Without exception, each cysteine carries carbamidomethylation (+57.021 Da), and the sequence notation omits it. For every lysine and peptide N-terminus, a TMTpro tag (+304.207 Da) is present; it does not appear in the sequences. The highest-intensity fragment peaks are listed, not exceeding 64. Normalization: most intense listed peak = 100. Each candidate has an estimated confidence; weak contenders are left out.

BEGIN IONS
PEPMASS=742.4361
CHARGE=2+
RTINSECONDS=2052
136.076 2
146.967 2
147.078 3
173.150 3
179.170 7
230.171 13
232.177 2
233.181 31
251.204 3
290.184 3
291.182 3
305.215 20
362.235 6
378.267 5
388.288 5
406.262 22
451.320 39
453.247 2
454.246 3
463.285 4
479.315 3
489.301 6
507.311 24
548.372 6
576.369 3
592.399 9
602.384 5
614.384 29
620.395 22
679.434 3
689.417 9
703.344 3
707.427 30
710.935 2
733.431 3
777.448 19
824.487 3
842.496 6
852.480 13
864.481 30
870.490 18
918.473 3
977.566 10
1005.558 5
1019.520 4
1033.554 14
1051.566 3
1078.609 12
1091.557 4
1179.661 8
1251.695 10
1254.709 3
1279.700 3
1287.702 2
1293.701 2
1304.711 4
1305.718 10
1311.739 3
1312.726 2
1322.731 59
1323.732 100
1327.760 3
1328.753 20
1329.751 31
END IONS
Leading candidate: TTLSYYK
Conf.: 99%
Modified residues: only the fixed ones
Calculated mass: 1482.8579 Da
Share of listed intensity explained: 49%
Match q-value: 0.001
Measured neutral mass: 1482.858 Da
Cleavage: one end was not made by the enzyme
Residues whose order the peaks leave open: none
Assignments: Imm-Y at 136.076, intact tag at 305.215, a1+ at 378.267, b1+ at 406.262, y1+ at 451.320, a2+ at 479.315, b2-H2O+ at 489.301, b2+ at 507.311, a3+ at 592.399, b3-H2O+ at 602.384, y2+ at 614.384, b3+ at 620.395, a4+ at 679.434, b4-H2O+ at 689.417, b4+ at 707.427, p-H2O++ at 733.431, y3+ at 777.448, a5+ at 842.496, b5-H2O+ at 852.480, y4+ at 864.481, b5+ at 870.490, y5+ at 977.566, a6+ at 1005.558, b6+ at 1033.554, y6+ at 1078.609

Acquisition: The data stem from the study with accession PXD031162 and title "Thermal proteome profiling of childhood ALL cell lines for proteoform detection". The sample was sourced from Homo sapiens. Conditions of this sample: material: cells; health: childhood B cell precursor acute lymphoblastic leukemia; extract: soluble protein after heat treatment; fraction: 56. Proteins were proteolysed with trypsin. Peptides were fragmented with HCD and the spectra were recorded on Q Exactive HF.